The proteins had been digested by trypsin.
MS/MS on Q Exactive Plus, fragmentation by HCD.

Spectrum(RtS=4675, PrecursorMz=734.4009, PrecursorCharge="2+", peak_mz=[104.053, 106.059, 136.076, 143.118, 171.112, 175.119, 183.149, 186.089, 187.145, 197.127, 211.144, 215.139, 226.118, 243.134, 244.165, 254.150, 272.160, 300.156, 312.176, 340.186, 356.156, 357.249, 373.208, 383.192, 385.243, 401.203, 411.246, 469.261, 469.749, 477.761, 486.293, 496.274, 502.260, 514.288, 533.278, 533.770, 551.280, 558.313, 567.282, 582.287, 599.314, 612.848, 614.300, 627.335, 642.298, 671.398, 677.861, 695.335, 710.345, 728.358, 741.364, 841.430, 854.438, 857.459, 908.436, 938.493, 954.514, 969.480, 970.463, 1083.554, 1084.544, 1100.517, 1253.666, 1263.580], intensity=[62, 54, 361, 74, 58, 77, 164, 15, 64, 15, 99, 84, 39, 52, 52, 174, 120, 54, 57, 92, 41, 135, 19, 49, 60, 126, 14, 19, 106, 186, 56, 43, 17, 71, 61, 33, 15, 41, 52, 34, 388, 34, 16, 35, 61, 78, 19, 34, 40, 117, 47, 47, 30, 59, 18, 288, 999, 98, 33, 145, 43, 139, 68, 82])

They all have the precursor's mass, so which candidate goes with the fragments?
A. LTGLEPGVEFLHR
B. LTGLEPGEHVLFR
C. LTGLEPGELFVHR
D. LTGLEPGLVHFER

Best fit: C

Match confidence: high, 99%
Assigned peaks: int(GL-28) at 143.118; int(GL) at 171.112; y1 at 175.119; a2 at 187.145; b2-18 at 197.127; b2 at 215.139; int(LE) at 243.134; a3 at 244.165; b3-18 at 254.150; b3 at 272.160; int(GLE) at 300.156; y2 at 312.176; int(LEP) at 340.186; a4 at 357.249; b4 at 385.243; int(TGLE) at 401.203; y3 at 411.246; y8(2+) at 477.761; a5 at 486.293; b5-18 at 496.274; b5 at 514.288; y9-18(2+) at 533.278; y9-17(2+) at 533.770; y4 at 558.313; y11(2+) at 627.335; y5 at 671.398; y12(2+) at 677.861; y7 at 857.459; y8 at 954.514; y9 at 1083.554; y11 at 1253.666